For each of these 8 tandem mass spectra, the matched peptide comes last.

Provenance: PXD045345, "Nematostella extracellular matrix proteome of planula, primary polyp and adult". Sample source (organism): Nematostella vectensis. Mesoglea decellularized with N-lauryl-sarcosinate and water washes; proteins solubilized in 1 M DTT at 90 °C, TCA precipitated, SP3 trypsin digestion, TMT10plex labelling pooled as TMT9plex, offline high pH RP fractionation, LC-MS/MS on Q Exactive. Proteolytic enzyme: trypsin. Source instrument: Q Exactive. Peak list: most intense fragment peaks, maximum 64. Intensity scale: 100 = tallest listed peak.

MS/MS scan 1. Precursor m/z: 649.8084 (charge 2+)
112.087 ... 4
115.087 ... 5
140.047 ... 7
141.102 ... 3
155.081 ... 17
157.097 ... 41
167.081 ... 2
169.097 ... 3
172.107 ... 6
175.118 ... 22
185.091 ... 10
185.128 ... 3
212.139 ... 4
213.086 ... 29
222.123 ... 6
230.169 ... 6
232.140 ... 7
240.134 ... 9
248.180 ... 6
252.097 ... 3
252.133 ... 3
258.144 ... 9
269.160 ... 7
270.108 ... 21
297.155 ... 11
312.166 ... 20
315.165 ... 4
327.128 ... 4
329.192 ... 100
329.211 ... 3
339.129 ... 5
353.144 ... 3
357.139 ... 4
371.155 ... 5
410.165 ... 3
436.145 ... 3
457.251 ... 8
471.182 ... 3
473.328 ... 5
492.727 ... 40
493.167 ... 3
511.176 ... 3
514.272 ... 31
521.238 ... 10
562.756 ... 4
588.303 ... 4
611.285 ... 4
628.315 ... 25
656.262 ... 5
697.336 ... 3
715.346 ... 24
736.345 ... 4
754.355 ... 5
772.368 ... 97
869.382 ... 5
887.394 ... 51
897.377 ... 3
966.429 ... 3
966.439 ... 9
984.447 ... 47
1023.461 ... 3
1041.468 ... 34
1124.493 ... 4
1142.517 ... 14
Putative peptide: GVTGPDGSNGQPGR
Estimated probability: 99%
Fragment assignments: imm. R-NH3 112.087, int(GP) 155.081, b2 157.097, y1 175.118, int(PD-CO) 185.091, int(PD) 213.086, y2 232.140, b3-H2O 240.134, b3 258.144, int(GPD) 270.108, b4-H2O 297.155, y3-NH3 312.166, b4 315.165, int(GPDG) 327.128, y3 329.192, int(PDGS) 357.139, int(TGPD) 371.155, y4 457.251, int(PDGSN) 471.182, y10++ 492.727, y5 514.272, y11++ 521.238, y12-H2O++ 562.756, y6-NH3 611.285, y6 628.315, y7-H2O 697.336, y7 715.346, y8-H2O 754.355, y8 772.368, y9-H2O 869.382, y9 887.394, y10-H2O 966.439, y10 984.447, y11-H2O 1023.461, y11 1041.468, b13 1124.493, y12 1142.517

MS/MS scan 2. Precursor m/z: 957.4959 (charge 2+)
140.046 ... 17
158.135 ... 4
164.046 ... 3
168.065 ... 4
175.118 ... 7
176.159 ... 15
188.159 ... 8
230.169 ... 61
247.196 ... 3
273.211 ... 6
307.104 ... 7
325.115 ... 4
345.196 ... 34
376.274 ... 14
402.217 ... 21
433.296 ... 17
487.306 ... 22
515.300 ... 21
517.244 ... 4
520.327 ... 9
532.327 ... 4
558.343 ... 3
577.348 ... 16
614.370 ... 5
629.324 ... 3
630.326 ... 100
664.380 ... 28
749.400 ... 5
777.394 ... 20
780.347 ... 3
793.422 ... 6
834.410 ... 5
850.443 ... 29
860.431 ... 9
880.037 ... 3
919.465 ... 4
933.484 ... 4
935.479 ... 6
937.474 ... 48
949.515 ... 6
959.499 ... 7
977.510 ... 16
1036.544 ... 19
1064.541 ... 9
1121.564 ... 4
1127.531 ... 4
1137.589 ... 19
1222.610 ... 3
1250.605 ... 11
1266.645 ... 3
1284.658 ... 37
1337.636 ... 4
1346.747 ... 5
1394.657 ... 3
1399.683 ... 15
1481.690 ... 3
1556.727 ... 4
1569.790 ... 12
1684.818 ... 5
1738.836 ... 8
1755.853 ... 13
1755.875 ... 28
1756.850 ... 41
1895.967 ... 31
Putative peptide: [+229.1629]-DQC[+47.9847]IIITGESGSGK[+229.1629]
Estimated probability: 85%
Fragment assignments: whole tag 230.169, b1 345.196, y1 376.274, y2 433.296, y3 520.327, y4 577.348, y5 664.380, y6 793.422, y7 850.443, y8-H2O 933.484, a7 1036.544, b7 1064.541, b8 1121.564, a9 1222.610, b9 1250.605, b10 1337.636, b11 1394.657, b12 1481.690, y13 1569.790

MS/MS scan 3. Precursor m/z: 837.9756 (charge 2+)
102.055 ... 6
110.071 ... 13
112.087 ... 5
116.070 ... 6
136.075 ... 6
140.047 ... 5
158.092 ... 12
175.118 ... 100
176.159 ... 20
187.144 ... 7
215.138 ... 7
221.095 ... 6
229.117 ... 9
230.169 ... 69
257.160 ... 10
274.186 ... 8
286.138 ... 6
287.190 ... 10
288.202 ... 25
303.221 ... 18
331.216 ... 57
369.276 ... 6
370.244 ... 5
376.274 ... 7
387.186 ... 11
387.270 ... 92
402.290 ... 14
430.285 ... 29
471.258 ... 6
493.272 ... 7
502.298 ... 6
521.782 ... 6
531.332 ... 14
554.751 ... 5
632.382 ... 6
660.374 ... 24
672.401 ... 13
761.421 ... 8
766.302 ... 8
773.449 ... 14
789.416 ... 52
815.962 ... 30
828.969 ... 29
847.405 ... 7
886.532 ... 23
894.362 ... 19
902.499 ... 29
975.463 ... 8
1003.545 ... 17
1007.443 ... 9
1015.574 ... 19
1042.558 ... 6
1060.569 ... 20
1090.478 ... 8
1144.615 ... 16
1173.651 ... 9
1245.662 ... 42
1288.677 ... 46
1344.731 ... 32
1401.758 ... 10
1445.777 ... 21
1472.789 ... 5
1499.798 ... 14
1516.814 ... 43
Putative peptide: [+229.1629]-TVTEEITGIDLVR
Estimated probability: 99%
Fragment assignments: imm. E 102.055, imm. R-NH3 112.087, y1-NH3 158.092, y1 175.118, int(IT-CO) 187.144, int(IT) 215.138, int(ID) 229.117, whole tag 230.169, y2-NH3 257.160, y2 274.186, int(GID) 286.138, a1 303.221, b1 331.216, y3-NH3 370.244, int(TGID) 387.186, y3 387.270, a2 402.290, b2 430.285, y4 502.298, b3 531.332, a4 632.382, b4 660.374, y6 672.401, a5 761.421, y7 773.449, b5 789.416, parent-H2O++ 828.969, y8 886.532, b6 902.499, b7 1003.545, y9 1015.574, b8-H2O 1042.558, b8 1060.569, y10 1144.615, b9 1173.651, y11 1245.662, b10 1288.677, y12 1344.731, b11 1401.758

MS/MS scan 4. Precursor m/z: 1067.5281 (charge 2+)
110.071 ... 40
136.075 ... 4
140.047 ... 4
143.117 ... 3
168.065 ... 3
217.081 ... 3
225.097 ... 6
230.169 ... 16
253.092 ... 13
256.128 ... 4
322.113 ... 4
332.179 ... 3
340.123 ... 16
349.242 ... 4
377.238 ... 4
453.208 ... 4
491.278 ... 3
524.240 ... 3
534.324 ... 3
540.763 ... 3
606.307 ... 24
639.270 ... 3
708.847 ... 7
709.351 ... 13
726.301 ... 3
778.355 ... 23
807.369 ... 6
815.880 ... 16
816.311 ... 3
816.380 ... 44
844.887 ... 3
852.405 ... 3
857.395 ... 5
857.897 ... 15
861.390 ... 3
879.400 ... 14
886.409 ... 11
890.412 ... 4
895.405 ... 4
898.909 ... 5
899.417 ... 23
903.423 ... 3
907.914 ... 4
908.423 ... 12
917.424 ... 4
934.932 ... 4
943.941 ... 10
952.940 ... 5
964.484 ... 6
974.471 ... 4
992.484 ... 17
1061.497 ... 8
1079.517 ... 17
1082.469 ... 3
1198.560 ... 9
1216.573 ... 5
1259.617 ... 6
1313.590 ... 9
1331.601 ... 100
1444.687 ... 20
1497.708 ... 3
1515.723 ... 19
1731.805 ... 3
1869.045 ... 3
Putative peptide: [+229.1629]-FNDGDTISHDIADTTAVL
Estimated probability: 99%
Fragment assignments: imm. H 110.071, int(DT) 217.081, int(SH) 225.097, whole tag 230.169, int(HD) 253.092, int(SHD-H2O) 322.113, int(SHD) 340.123, a1 349.242, b1 377.238, int(ISHD) 453.208, b2 491.278, b3 606.307, b5 778.355, b13-NH3++ 807.369, b13++ 815.880, b14-H2O++ 857.395, b14-NH3++ 857.897, b6-H2O 861.390, b6 879.400, b15-H2O++ 907.914, a7 964.484, b7-H2O 974.471, b7 992.484, b8 1079.517, b9-H2O 1198.560, b9 1216.573, b10-H2O 1313.590, b10 1331.601, b11 1444.687, b12-H2O 1497.708, b12 1515.723, b14 1731.805

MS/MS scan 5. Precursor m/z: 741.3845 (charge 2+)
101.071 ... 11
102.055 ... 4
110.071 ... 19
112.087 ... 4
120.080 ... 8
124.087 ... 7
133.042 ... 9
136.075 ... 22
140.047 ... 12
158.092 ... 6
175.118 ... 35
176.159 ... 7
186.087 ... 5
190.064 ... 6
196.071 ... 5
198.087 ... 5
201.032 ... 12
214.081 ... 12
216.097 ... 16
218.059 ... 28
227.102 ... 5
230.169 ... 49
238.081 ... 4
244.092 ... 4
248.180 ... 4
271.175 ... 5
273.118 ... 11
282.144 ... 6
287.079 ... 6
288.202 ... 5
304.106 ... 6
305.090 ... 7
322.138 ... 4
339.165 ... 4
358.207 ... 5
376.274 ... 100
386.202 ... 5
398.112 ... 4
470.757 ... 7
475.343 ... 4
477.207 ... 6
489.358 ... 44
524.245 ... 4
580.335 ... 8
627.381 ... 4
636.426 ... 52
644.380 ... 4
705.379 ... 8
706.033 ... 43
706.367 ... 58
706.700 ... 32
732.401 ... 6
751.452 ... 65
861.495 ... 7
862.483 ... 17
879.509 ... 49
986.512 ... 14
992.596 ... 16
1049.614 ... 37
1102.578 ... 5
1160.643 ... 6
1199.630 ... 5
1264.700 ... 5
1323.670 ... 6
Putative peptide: GC[+57.0215]SQGLQDFIK[+229.1629]
Estimated probability: 99%
Fragment assignments: imm. Q 101.071, imm. F 120.080, imm. C(cam) 133.042, int(QG-CO) 158.092, int(QG) 186.087, a2 190.064, int(SQ-H2O) 198.087, int(SQ) 216.097, b2 218.059, whole tag 230.169, int(QD) 244.092, int(SQG) 273.118, b3-H2O 287.079, b3 305.090, y1 376.274, int(SQGL) 386.202, y2 489.358, y8-H2O++ 580.335, y3 636.426, y4 751.452, y5-H2O 861.495, y5-NH3 862.483, y5 879.509, y6 992.596, y7 1049.614, y8-NH3 1160.643, y9 1264.700

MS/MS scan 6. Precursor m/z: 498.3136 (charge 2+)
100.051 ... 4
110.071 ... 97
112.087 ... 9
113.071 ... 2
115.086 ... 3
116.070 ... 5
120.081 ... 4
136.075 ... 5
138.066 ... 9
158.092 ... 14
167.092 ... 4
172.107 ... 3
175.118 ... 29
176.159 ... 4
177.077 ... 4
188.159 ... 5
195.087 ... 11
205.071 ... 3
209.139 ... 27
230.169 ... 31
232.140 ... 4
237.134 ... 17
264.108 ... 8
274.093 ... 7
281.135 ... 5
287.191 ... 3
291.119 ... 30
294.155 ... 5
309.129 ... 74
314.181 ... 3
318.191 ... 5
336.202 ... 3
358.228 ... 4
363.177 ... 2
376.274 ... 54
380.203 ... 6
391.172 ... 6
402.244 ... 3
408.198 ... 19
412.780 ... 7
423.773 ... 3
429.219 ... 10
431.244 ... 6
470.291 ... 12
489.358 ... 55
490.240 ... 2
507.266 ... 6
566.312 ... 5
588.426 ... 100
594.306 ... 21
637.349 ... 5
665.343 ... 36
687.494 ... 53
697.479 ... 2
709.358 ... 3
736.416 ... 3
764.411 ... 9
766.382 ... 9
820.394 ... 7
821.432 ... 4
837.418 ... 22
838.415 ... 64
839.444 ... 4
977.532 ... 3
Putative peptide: NGHVVIK[+229.1629]
Estimated probability: 98%
Fragment assignments: imm. H 110.071, int(GH-CO) 167.092, int(GH) 195.087, int(HV-CO) 209.139, whole tag 230.169, int(HV) 237.134, a3 281.135, b3-H2O 291.119, int(GHV) 294.155, b3 309.129, int(HVV) 336.202, y1 376.274, a4 380.203, b4-NH3 391.172, b4 408.198, y5++ 412.780, y2 489.358, b5-NH3 490.240, b5 507.266, y3 588.426, y4 687.494

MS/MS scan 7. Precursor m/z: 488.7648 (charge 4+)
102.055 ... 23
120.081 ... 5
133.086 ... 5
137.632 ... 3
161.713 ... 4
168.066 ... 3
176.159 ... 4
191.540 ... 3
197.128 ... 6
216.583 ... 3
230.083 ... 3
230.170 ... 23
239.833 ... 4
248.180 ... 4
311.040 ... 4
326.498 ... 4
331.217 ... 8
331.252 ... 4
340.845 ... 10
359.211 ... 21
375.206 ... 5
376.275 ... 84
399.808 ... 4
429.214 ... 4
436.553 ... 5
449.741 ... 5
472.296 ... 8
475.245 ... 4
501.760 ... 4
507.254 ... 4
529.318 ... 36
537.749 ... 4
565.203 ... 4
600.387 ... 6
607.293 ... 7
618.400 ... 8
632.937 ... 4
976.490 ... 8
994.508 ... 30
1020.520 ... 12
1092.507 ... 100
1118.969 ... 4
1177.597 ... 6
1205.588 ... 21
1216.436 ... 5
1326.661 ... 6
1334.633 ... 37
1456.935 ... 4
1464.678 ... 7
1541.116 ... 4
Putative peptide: [+229.1629]-ELGPIAEDLEEIK[+229.1629], carrying a calcium ion in place of two protons (+37.947 Da) at an undetermined site
Estimated probability: 90%
Fragment assignments: imm. E 102.055, whole tag 230.170, a1 331.217, b1 359.211, y1 376.275, b2 472.296, y6++ 507.254, b3 529.318, y3-H2O 600.387, y8++ 607.293, y3 618.400, b8 1092.507, a9 1177.597, b9 1205.588, y9 1326.661, b10 1334.633

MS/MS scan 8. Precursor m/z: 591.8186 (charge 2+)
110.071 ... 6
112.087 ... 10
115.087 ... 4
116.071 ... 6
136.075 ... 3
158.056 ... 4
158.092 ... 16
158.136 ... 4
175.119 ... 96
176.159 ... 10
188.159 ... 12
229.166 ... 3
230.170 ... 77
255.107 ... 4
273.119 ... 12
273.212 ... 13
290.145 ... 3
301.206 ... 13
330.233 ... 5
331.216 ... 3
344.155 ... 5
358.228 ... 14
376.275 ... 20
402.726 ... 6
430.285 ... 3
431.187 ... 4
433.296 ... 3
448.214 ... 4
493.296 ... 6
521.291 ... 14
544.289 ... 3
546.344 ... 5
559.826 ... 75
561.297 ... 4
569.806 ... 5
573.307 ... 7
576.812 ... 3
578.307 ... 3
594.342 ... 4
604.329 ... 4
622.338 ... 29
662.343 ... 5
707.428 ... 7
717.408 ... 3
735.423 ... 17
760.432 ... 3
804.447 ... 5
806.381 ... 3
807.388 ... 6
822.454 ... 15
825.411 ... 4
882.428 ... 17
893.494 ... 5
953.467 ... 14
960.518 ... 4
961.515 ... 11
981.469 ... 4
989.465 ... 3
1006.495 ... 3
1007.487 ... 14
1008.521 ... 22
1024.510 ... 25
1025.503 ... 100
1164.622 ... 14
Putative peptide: [+229.1629]-AGYTLSADR
Estimated probability: 99%
Fragment assignments: imm. R-NH3 112.087, imm. Y 136.075, y1-NH3 158.092, y1 175.119, whole tag 230.170, y2-NH3 273.119, a1 273.212, y2 290.145, b1 301.206, a2 330.233, y3-NH3 344.155, b2 358.228, y4-NH3 431.187, y4 448.214, a3 493.296, b3 521.291, y5 561.297, a4 594.342, b4-H2O 604.329, b4 622.338, y6 662.343, a5 707.428, b5-H2O 717.408, b5 735.423, b6-H2O 804.447, b6 822.454, y7 825.411, y8 882.428, b7 893.494, b8 1008.521